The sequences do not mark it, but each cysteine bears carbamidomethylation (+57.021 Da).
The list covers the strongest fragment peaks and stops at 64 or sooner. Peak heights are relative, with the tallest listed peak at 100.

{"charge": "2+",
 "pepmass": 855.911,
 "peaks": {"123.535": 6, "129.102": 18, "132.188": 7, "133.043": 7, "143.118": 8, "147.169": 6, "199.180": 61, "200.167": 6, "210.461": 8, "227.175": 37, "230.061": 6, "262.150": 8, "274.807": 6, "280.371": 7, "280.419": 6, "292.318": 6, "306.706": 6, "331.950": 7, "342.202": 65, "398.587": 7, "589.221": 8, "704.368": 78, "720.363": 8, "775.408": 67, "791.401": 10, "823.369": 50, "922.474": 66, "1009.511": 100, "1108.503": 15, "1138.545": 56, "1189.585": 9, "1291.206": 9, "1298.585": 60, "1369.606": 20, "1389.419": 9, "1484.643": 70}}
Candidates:
1) LLDACESFAGSQGLSR - 0.99
Modified residues: only the fixed ones | Formula: C71H115N21O26S | Calculated monoisotopic mass: 1709.8043 Da | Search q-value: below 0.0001 | Protein's organism: Nitrososphaera viennensis
Marked peaks: 262.150: y(2), 704.368: y(7), 775.408: y(8), 922.474: y(9), 1009.511: y(10), 1138.545: y(11), 1298.585: y(12), 1369.606: y(13), 1484.643: y(14), 227.175: b(2), 342.202: b(3), 199.180: a(2), 133.043: C(cam) immonium

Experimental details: Organism of origin: Nitrososphaera viennensis EN76. Sample details: strain: EN76; material: cells; treatment: copper limitation (TETA chelator); time: 13 days; extract: TRIzol protein extract. Proteolytic enzyme: trypsin. These spectra were measured on Q Exactive Plus. Fragments with a clear isotope pattern were recalculated as singly charged ions.